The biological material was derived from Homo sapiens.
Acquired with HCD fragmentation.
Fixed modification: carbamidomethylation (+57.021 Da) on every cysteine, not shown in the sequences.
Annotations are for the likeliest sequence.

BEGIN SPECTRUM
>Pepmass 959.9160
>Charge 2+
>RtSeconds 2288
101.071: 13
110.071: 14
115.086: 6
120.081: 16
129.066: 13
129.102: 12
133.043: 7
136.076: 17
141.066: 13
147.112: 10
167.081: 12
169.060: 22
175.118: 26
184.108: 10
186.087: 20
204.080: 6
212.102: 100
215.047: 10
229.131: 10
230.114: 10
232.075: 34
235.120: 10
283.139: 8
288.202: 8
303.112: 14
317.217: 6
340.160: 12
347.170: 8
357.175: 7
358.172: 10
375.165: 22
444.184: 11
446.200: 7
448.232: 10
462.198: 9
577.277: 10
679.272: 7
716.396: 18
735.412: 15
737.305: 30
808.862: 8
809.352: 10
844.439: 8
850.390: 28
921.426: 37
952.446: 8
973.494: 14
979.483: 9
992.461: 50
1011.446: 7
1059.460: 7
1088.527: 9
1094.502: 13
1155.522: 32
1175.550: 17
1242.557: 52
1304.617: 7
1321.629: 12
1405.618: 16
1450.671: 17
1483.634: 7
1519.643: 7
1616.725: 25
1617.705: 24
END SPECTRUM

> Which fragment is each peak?
y1 +R at 175.118; y2 +L at 288.202; y3 +C at 448.232; y4 +E at 577.277; y5 +C at 737.305; y6 +L at 850.390; y7 +A at 921.426; y8 +A at 992.461; y9 +Y at 1155.522; y10 +S at 1242.557; y11 +Y at 1405.618; y13 +PN at 1616.725; y13 2+ at 808.862; b2 +AC at 232.075; b3 +A at 303.112; a2 at 204.080; int. APN at 283.139; int. PNY at 375.165; int. APNY at 446.200; int. PNYS at 462.198; immonium C(cam) at 133.043; immonium Y at 136.076

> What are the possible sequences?
#1 ACAPNYSYAALCECLR | 0.99

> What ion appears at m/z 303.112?
mz=303.112; ion=b3; description=the first 3 residues (ACA), charge 1+

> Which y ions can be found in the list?
y1, y2, y3, y4, y5, y6, y7, y8, y9, y10, y11 and y13.

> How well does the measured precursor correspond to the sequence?
Theoretical m/z 959.9159; mass error +0.1 ppm.

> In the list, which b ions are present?
b2 and b3.